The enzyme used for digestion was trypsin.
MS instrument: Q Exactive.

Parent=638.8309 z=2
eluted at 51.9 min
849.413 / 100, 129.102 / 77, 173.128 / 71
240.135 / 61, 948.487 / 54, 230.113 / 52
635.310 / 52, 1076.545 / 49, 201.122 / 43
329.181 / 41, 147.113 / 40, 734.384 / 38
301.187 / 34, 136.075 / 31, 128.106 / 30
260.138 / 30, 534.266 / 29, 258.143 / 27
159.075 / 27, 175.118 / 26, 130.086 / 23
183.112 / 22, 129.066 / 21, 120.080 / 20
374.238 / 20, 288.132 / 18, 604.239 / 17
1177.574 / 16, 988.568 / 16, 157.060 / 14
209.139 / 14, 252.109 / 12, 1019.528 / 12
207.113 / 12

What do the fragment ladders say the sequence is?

The uncharged mass of the precursor at m/z 638.8309 (2+) is 1275.647 Da.

From a start of water plus a proton (19.018), the y ions read from the C-terminal end:
y1 147.113: +128.095 = K
y(n) 374.238: +227.125 = perhaps A + R, or L/I + N, or Q + V (order unknown)
y(n) 534.266: +160.028 = C(+57.02)
y(n) 635.310: +101.044 = T
y(n) 734.384: +99.074 = V
y(n) 849.413: +115.029 = D
y(n) 948.487: +99.074 = V
y(n) 1019.528: +71.041 = A
y(n) 1076.545: +57.017 = G
y(n) 1177.574: +101.029 = T
MH+ exceeds the last y ion by 99.08, corresponding to V

In the b series, reading runs from the N-terminus and begins at a proton (1.007):
b2 201.122: +200.115 = perhaps L/I + S, or T + V (order unknown)
b3 258.143: +57.021 = G
b4 329.181: +71.038 = A

These singly charged ions give only part of the sequence: VTGAVDVTC(cam)[227.125]K.

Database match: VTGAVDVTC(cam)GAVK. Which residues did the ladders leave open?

- GAV: calculated 227.127, observed 227.125
Total: 1275.649 Da calculated, 1275.647 Da from the precursor.

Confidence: 0.99
Fragment assignments:
849.413  y(8)
129.102  y(1)-18
173.128  a(2)
240.135  b(3)-18
948.487  y(9)
230.113  internal-TGA
635.310  y(6)
1076.545  y(11)
201.122  b(2)
329.181  b(4)
147.113  y(1)
734.384  y(7)
301.187  a(4)
534.266  y(5)
258.143  b(3)
159.075  internal-TG
130.086  y(1)-17
183.112  b(2)-18
129.066  internal-GA
374.238  y(4)
1177.574  y(12)
1019.528  y(10)